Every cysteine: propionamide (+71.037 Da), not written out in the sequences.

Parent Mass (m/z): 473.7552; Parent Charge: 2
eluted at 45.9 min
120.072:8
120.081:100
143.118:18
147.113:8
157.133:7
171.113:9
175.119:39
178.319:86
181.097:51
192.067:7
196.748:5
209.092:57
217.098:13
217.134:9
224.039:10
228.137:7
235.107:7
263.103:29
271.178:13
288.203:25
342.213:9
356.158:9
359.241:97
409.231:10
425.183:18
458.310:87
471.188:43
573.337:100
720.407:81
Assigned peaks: y1 175.119 | y2 288.203 | y3 359.241 | y4 458.310 | y5 573.337 | y6 720.407 | y7++ 409.231 | y2-NH3 271.178 | y3-NH3 342.213 | b2-H2O 209.092 | b3-H2O 356.158 | b4-H2O 471.188 | internal VA-CO 143.118 | internal VA 171.113 | internal FD-CO 235.107 | internal FD 263.103 | immonium F 120.081
Top hit: EPFDVALR - 99%
Modified residues: none
Formula: C43H67N11O13
Theoretical neutral mass: 945.4920 Da
Intensity explained: 76%
Measured neutral mass: 945.496 Da

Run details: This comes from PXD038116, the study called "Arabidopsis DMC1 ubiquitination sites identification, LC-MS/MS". Digestion: trypsin. The measurements were made on Orbitrap Fusion Lumos.